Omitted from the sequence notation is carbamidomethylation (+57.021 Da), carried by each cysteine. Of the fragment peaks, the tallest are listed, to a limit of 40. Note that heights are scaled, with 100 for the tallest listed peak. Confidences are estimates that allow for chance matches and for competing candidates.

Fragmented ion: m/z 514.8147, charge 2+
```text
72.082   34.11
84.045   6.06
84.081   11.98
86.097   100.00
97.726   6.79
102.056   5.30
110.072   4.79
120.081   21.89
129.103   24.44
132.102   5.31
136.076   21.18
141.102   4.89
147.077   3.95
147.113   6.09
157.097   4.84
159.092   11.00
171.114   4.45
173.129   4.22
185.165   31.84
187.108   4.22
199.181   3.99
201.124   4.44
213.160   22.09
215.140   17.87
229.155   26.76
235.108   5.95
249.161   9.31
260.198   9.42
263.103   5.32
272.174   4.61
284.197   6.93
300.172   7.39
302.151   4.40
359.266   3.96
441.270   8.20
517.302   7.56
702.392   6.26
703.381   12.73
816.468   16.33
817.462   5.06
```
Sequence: VLLWIQEK
Match confidence: 98%
Modified residues: none
Error: +8.0 ppm
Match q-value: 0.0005
Neutral mass: 1027.615 Da
Stretches of unproven order: V1-L2, I5-E7
Peaks accounted for:
* 72.08 = imm V
* 84.05 = imm E-H2O
* 84.08 = imm K-NH3
* 86.10 = imm L/I
* 102.06 = imm E
* 129.10 = y1-H2O
* 147.11 = y1
* 159.09 = imm W
* 185.17 = a2
* 213.16 = b2
* 300.17 = LW internal
* 517.30 = y4
* 703.38 = y5
* 816.47 = y6

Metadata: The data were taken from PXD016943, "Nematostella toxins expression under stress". Sample species: Nematostella vectensis. The sample: material: whole polyps (3 females pooled); strain: North Carolina population; treatment: control (20 °C, normal conditions). Protease: trypsin. How were the spectra acquired? On Q Exactive, using HCD.